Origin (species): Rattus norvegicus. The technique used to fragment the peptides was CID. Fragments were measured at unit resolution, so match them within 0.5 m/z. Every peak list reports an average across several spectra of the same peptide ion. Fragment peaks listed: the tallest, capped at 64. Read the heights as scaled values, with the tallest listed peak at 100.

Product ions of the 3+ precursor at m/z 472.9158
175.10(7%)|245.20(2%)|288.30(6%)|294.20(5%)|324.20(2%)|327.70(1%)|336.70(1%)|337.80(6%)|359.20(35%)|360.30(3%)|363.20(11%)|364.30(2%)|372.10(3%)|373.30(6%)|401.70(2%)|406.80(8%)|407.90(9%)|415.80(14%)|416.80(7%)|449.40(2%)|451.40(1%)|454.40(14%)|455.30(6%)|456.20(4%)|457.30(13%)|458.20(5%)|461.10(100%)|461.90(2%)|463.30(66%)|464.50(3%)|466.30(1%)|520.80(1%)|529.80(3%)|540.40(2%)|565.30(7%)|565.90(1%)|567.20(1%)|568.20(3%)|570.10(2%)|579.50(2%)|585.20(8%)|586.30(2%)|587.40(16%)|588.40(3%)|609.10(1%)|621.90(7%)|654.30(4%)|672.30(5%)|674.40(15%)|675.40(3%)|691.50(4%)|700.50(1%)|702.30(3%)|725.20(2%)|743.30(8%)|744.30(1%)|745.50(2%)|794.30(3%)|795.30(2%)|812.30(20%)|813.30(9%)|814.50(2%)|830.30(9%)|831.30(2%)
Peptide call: QLDEVSASIDALR, 0.99
Modifications: none | Calculated monoisotopic mass: 1415.7256 Da | Bond coverage: 7 of 12 | From protein: 2-Hydroxyacid oxidase 2 (Hao2, Q07523) | Residues: 252-264 | Taxon: Rattus norvegicus
Assignments: y1 (175.10), y2 (288.30), y6++ (337.80), y3 (359.20), y3 isotope (360.30), b7-H2O++ (363.20), y7++ (373.30), y8-H2O++ (407.90), b8++ (415.80), y4-NH3 or y9-H2O++ (457.30), b9-H2O++ (463.30), b10++ (529.80), b11++ (565.30), b5-NH3 (568.20), b5 (585.20), b5 isotope (586.30), y5 (587.40), b12++ (621.90), b6-H2O (654.30), b6 (672.30), y6 (674.40), y6 isotope (675.40), b7 (743.30), b7 isotope (744.30), y7 (745.50), b8-H2O (812.30), b8-H2O isotope (813.30), b8 (830.30), b8 isotope (831.30)